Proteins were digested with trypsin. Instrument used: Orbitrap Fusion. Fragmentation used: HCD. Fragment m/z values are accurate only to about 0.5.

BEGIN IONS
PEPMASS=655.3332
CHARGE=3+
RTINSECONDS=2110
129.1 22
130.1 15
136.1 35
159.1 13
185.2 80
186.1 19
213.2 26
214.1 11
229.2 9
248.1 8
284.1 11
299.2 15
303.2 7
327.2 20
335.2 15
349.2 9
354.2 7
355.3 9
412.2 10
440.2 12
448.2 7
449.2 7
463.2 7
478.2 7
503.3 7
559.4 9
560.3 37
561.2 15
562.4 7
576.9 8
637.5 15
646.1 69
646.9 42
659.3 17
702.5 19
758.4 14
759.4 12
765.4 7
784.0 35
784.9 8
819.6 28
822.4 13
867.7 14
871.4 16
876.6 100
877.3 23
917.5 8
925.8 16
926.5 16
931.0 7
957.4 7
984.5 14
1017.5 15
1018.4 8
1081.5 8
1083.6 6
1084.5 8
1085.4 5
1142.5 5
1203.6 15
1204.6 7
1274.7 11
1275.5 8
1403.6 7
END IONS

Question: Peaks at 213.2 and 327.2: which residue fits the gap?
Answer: The residue matching the gap of 114.0 is asparagine (N), residue mass 114.0.

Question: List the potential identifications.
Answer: IVNAYEAWEEAEQKRK (prob. 99%)

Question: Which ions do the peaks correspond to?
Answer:
* 129.1 = y1-H2O
* 136.1 = immonium Y
* 159.1 = immonium W
* 185.2 = a2
* 213.2 = b2
* 299.2 = a3
* 303.2 = y2
* 327.2 = b3
* 559.4 = y4
* 702.5 = y11^2
* 758.4 = b13-H2O^2
* 759.4 = y6
* 784.0 = y12^2
* 819.6 = y13^2
* 822.4 = b14-H2O^2
* 871.4 = y7-NH3
* 876.6 = y14^2
* 925.8 = y15^2
* 1017.5 = y8
* 1018.4 = y8 iso1
* 1203.6 = y9
* 1204.6 = y9 iso1
* 1274.7 = y10
* 1275.5 = y10 iso1
* 1403.6 = y11

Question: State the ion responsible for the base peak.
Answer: The identity of the m/z 876.6 peak is y14^2: the last 14 residues (NAYEAWEEAEQKRK), charge 2+.